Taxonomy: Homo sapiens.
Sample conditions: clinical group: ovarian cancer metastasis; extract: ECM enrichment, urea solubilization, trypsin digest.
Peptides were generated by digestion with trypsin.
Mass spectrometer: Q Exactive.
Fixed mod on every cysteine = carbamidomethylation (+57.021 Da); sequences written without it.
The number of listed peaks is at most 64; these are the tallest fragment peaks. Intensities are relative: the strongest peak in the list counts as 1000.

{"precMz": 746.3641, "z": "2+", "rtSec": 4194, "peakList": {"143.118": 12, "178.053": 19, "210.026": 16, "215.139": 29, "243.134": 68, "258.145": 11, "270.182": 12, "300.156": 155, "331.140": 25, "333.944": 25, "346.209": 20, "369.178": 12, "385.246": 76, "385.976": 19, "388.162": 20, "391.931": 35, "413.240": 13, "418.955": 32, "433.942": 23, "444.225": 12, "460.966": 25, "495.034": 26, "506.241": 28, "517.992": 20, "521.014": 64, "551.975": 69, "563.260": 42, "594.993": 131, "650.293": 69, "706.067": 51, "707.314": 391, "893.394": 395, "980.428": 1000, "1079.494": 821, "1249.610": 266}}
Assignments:
y3: 346.21
y4: 506.24
y5: 563.26
y6: 650.29
y7: 707.31
y8: 893.39
y9: 980.43
y10: 1079.49
y12: 1249.61
b2: 243.13
b3: 300.16
b4: 413.24
y2-NH3: 258.15
a2: 215.14
a4: 385.25
int. GIV: 270.18
int. SWG: 331.14
int. WGSG: 388.16
Match: LQ[+0.9840]GIVSWGSGCAQK, very strong, 98%
Modified residues: deamidation on Q2; Formula: C64H102N18O21S; Explained intensity: 85%; Bonds covered: 10 of 13; Source protein: Serine protease 1 (PRSS1, P00760); Protein positions: 210-223; Observed mass: 1490.714 Da; Residues the ladder does not order: L1-Q2, A12-K14